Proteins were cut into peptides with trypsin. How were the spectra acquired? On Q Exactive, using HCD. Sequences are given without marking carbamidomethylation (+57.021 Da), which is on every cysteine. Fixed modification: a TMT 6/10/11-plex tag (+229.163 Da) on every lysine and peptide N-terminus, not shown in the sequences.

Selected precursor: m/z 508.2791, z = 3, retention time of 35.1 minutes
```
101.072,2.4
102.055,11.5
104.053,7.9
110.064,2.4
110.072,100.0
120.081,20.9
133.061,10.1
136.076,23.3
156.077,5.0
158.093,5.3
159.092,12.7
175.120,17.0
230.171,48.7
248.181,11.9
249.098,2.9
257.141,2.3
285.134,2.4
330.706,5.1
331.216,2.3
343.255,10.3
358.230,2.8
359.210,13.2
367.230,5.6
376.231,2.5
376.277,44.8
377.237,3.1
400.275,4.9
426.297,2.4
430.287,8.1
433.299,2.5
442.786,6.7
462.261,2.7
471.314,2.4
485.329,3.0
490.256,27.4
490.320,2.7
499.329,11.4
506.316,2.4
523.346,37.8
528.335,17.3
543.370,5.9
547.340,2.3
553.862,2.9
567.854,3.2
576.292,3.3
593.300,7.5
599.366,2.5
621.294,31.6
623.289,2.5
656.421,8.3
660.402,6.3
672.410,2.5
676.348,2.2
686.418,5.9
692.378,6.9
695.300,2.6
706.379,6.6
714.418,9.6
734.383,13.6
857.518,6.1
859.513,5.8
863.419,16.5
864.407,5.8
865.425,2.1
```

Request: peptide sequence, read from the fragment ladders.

Precursor (3+) at m/z 508.2791: neutral mass 1521.815 Da.

From the C-terminus, the y series, with water plus one proton (19.018) as its origin:
y1 376.277: +357.259 = K(+229.16)
y2 523.346: +147.069 = F
y3 660.402: +137.056 = H
How far from the last y ion to MH+? 862.42 = residues left unassigned

From the N-terminus, the b series, with one proton (1.007) as its origin:
b1 359.210: +358.203 = E with the terminal +229.16
b2 490.256: +131.046 = M
b3 621.294: +131.038 = M
b4 734.383: +113.089 = L/I
b5 863.419: +129.036 = E
Beyond the last b ion, up to the whole peptide (MH+, less water): 641.39 = residues left unassigned

So the match is EMMLEHFK, and its mass works out to 1521.809 Da. Caveat: nothing in these steps tells L from I.

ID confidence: 99%
Peak annotations: 376.277 (y1); 523.346 (y2); 660.402 (y3); 330.706 (y3(2+)); 359.210 (b1); 490.256 (b2); 621.294 (b3); 734.383 (b4); 863.419 (b5); 506.316 (y2-17); 331.216 (a1); 462.261 (a2); 593.300 (a3); 257.141 (HF-28 internal); 285.134 (HF internal); 102.055 (imm. E); 104.053 (imm. M); 110.072 (imm. H); 120.081 (imm. F); 230.171 (whole tag)